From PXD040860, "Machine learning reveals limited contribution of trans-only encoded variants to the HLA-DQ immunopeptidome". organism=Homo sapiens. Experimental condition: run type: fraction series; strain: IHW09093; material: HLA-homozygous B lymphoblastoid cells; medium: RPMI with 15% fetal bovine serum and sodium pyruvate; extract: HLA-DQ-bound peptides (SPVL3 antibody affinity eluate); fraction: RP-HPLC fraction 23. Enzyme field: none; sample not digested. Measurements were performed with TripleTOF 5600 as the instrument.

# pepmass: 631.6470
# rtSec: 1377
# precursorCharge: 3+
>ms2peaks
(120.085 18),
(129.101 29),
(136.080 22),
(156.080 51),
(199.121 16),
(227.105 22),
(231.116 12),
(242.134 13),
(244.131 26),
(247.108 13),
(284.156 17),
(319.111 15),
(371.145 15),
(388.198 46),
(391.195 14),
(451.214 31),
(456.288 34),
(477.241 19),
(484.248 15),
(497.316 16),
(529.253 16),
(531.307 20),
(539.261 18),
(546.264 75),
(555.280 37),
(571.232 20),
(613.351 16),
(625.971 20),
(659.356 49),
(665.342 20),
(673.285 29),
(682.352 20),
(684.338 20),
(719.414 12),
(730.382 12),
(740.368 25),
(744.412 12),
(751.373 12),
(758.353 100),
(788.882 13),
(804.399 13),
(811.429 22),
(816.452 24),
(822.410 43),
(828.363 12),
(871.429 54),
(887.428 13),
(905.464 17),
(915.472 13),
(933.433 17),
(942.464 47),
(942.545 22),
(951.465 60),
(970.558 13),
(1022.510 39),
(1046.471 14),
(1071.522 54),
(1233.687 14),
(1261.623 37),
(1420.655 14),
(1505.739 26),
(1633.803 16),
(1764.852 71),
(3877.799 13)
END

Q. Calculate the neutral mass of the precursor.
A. 1891.919 Da, obtained as 3 × (m/z − 1.00728).

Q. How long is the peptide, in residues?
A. Its length is 17 residues.

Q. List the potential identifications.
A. KMGAPESGLAEYLFDKH [99%]

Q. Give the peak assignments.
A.
  156.080 y1
  227.105 int PE
  242.134 b2-H2O
  244.131 int DK
  388.198 b4
  529.253 y4-NH3
  546.264 y4
  555.280 int PESGLA
  625.971 parent-NH3^3
  659.356 y5
  665.342 b13-H2O^2
  758.353 b8
  788.882 y14^2
  804.399 y6-H2O
  822.410 y6
  871.429 b9
  933.433 y7-H2O
  942.464 b10
  951.465 y7
  1022.510 y8
  1071.522 b11
  1261.623 y11-H2O
  1505.739 y13
  1633.803 y15
  1764.852 y16

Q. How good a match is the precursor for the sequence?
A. Calculated m/z: 631.6452; error: +2.8 ppm.

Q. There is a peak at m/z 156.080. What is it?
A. mz=156.080; ion=y1; description=the last residue (H), charge 1+

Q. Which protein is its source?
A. Ferritin heavy chain (FTH1, P02794), residues 158 to 174.